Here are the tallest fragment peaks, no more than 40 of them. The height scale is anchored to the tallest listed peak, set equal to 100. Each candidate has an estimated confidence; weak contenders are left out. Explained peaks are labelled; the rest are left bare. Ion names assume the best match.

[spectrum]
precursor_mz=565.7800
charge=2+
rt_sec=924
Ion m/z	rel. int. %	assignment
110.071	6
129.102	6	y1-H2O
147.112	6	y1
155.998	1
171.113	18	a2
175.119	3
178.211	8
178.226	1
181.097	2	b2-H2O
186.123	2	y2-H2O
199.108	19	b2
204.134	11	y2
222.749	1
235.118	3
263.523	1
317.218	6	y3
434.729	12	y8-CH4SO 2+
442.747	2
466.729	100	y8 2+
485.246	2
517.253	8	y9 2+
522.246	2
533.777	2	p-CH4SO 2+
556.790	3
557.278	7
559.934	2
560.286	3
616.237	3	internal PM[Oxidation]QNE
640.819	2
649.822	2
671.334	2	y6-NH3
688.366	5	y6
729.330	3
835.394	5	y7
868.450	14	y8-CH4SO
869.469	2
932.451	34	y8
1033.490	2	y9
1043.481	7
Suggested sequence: PTPM[Oxidation]QNEIGK (very strong, 99%)
Calculated monoisotopic mass: 1129.5438 Da
Mass error: +1.5 ppm
Matched intensity: 81%
Cleavages seen: 7 of 9
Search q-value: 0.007
Measured neutral mass: 1129.545 Da
Termini: one end was not made by the enzyme
Stretches of unproven order: Q5-E7

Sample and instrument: Sample conditions: run type: standard; material: synthetic tryptic peptide pool. Instrument used: Orbitrap Fusion ETD. Fragmentation used: HCD. The sample consists of synthetic peptides.